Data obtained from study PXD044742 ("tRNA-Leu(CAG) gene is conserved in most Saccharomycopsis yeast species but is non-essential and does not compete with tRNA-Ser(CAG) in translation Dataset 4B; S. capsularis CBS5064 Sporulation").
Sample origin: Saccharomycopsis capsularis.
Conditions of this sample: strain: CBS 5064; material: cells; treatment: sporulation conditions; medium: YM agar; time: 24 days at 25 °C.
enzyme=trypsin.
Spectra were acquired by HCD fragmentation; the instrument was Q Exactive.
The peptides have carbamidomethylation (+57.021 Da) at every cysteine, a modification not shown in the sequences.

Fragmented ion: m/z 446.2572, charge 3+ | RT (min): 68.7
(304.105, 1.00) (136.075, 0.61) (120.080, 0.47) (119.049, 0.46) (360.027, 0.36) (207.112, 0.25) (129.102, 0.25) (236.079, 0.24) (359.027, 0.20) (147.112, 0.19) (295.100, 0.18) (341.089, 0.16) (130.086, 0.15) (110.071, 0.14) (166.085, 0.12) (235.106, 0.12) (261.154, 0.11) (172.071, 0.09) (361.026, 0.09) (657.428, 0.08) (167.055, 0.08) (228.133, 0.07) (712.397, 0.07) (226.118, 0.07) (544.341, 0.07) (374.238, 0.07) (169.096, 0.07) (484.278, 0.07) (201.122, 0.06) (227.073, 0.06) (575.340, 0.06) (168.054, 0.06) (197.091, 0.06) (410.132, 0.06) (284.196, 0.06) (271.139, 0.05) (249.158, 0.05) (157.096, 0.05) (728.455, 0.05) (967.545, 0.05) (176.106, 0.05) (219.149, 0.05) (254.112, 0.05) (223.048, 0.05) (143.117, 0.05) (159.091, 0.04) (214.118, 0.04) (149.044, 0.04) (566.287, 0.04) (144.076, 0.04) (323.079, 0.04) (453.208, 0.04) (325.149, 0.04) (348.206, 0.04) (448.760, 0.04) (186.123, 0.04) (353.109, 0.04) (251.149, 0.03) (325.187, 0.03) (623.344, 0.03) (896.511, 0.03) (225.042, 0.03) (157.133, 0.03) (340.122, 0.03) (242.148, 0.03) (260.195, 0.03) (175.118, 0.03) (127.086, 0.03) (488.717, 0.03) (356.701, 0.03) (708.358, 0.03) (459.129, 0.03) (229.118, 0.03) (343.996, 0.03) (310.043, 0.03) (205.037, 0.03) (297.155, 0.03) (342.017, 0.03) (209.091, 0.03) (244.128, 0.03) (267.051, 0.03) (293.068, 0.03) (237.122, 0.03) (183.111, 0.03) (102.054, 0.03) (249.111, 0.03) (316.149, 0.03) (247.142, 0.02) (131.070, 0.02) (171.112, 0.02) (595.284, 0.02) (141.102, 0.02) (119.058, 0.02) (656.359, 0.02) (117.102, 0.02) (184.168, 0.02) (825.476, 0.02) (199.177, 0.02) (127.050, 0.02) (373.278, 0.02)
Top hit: VNGVAALHSDLIK (90%)
Monoisotopic mass: 1335.7510 Da
Precursor error: -1.0 ppm
Bonds covered: 10 of 12
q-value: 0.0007
Source protein: Alpha-1,4 glucan phosphorylase (DASC09_044860, A0AAV5QRJ4)
Protein positions: 488-500
Peptide ends: one end was not made by the enzyme
Matched peaks: 110.07 = immonium H | 129.10 = y1-H2O | 130.09 = y1-NH3 | 147.11 = y1 | 186.12 = a2 | 197.09 = b2-NH3 | 214.12 = b2 | 254.11 = b3-NH3 | 260.20 = y2 | 271.14 = b3 | 356.70 = y6^2 | 373.28 = y3 | 448.76 = y8^2 | 484.28 = y9^2 | 575.34 = y5 | 712.40 = y6 | 825.48 = y7 | 896.51 = y8 | 967.55 = y9